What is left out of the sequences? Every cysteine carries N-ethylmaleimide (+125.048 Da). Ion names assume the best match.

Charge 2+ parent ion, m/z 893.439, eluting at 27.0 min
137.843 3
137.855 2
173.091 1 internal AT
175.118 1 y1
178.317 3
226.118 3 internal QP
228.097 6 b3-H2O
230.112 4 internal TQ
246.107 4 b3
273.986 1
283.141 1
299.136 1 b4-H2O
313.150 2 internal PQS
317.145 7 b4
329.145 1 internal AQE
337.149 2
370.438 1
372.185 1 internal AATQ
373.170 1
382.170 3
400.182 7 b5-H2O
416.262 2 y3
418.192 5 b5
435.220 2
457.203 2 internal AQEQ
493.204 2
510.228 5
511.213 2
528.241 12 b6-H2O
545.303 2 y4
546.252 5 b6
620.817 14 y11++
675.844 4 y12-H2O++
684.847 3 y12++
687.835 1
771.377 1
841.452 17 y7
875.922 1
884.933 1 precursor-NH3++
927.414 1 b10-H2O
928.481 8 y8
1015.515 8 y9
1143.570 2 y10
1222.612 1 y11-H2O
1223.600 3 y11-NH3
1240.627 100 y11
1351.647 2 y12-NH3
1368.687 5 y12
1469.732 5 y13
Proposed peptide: SSAATQPQSSPAQEQLR (0.99)
Modifications: none | Molecular formula: C72H120N24O29 | Theoretical neutral mass: 1784.8653 Da | Share of listed intensity explained: 88% | Source protein: cyclin-dependent kinase (FGENESH: predicted gene_8.398, A0A0K3CJ54) | Species: Rhodotorula toruloides | Observed mass: 1784.863 Da | Termini: one end was not made by the enzyme

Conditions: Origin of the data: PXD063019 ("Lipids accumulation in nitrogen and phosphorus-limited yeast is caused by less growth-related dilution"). The study covers Yarrowia lipolytica and Rhodotorula toruloides. The sample: strain: IFO0880; material: cells; method: label-free data-dependent acquisition, Orbitrap Fusion Lumos. Digestion of the proteins employed trypsin. How were the ions fragmented? By HCD.